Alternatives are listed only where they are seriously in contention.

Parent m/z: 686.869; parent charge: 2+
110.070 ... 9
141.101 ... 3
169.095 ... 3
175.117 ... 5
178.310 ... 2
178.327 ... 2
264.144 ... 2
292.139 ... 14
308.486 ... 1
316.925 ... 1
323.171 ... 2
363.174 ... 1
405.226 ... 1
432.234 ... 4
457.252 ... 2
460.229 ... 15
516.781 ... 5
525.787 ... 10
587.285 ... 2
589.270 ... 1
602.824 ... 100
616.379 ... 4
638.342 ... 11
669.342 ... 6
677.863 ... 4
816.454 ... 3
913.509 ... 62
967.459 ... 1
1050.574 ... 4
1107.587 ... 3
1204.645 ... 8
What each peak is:
mz,ion
175.117,y1 +R
616.379,y6
816.454,y8 +AE
913.509,y9 +P
457.252,y9++
1050.574,y10 +H
525.787,y10++
1107.587,y11 +G
1204.645,y12 +P
602.824,y12++
638.342,y13++ +A
169.095,b2 +PA
323.171,b4 +PG
460.229,b5 +H
516.781,y10-H2O++
141.101,a2
432.234,a5
677.863,precursor-H2O++
292.139,PGH internal
363.174,APGH internal
589.270,PGHPAE internal
110.070,imm(H)
Rank 1: PAPGHPAEGSLAIR [very high]
Mods: none
Monoisotopic mass: 1371.7259 Da
Bond coverage: 8 of 13
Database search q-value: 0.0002
Neutral mass: 1371.723 Da
Specificity: one end was not made by the enzyme

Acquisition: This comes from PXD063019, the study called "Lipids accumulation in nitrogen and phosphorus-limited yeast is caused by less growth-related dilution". The study's record names Yarrowia lipolytica and Rhodotorula toruloides. Experimental condition: strain: IFO0880; material: cells; method: label-free data-dependent acquisition, Orbitrap Fusion Lumos. The enzyme used for digestion was trypsin. Fragmentation mode: HCD.